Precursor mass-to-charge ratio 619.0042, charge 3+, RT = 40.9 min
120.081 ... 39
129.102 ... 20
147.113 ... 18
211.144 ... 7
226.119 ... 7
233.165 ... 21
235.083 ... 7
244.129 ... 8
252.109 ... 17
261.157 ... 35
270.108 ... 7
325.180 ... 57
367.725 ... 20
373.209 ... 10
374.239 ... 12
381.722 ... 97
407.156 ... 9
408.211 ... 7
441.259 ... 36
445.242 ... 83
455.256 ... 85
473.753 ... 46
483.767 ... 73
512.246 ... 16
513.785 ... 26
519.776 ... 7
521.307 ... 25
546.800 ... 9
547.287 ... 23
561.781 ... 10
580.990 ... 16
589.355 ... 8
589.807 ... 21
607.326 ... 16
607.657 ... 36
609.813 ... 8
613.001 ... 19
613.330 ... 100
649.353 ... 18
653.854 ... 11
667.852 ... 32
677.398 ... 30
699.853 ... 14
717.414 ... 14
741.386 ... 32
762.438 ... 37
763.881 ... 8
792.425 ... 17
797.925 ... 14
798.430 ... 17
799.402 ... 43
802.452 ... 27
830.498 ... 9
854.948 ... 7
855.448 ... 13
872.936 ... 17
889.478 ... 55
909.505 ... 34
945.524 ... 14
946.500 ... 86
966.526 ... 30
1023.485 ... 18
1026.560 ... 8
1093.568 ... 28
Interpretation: NHRIQLFGPDGVFLNK, probability 0.99
Mods: none
Elemental formula: C85H131N25O22
Matched intensity: 77%
Measured neutral mass: 1853.991 Da
Order not shown by the fragments: I4-Q5, G11-V12
Peak assignments: 120.081 immonium F; 129.102 y1-H2O; 147.113 y1; 235.083 b2-NH3; 244.129 y2-NH3; 252.109 b2; 261.157 y2; 270.108 int GPD; 325.180 b5++; 373.209 b6-NH3++; 374.239 y3; 381.722 b6++; 408.211 b3; 445.242 y8++; 455.256 b7++; 473.753 y9++; 483.767 b8++; 521.307 y4; 547.287 y10++; 580.990 y15+++; 589.807 b10++; 613.001 precursor-H2O+++; 613.330 precursor-NH3+++; 649.353 b5; 667.852 b12++; 677.398 y6; 741.386 b13++; 762.438 b6; 792.425 y7; 797.925 b14++; 798.430 b14++ 13C; 802.452 y14++; 854.948 b15++; 855.448 b15++ 13C; 889.478 y8; 909.505 b7; 946.500 y9; 966.526 b8; 1093.568 y10

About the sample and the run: Sample details: run type: standard. Fragmentation | HCD. Origin: chemical peptide synthesis.